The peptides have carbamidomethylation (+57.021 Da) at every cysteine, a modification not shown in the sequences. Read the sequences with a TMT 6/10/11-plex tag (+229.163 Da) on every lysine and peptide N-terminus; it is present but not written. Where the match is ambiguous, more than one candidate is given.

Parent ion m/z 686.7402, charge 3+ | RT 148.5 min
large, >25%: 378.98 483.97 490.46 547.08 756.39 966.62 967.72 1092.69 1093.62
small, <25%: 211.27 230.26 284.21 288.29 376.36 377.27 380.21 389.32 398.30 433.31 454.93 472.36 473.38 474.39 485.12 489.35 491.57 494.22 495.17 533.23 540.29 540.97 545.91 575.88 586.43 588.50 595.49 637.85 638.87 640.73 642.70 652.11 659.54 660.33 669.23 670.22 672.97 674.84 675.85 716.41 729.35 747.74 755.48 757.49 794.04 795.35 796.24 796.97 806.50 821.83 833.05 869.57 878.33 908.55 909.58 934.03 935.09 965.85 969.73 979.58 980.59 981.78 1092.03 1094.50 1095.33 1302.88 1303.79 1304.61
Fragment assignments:
mz,ion
376.36,y1
378.98,y5++
454.93,b6++
473.38,y2
483.97,y7++
490.46,b7++
540.29,y8++
547.08,b8++
586.43,b9-H2O++
588.50,y3
595.49,b9++
652.11,b10++ or y11-H2O++
756.39,y5
757.49,y5 M+1
795.35,b5
796.24,b5 M+1
908.55,b6
966.62,y7
979.58,b7
1092.69,b8
1093.62,b8 M+1
1303.79,y11-NH3
1304.61,y11-NH3 M+1
Match: FPYTGLAIPIPADPK - high, 99%
PTMs: only the fixed ones | Molecular formula: C94[13C]8H158N18[15N]2O24 | Theoretical neutral mass: 2057.1967 Da | Error: +1.0 ppm | Intensity explained: 78% | Cleavages seen: 9 of 14 | From protein: Neuroblastoma-amplified sequence (PAPYR_3688, A0ABQ8UM75) | Position in protein: 2433-2447 | Protein's organism: Paratrimastix pyriformis | Measured neutral mass: 2057.199 Da | Order taken from the database: F1-G5, P11-A12

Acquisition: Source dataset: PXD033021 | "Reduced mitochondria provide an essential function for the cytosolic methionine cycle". Sample organism: Paratrimastix pyriformis. Digestion: trypsin. Acquisition: CID on Orbitrap Fusion. Fragment masses are of low resolution, good to about 0.5 m/z.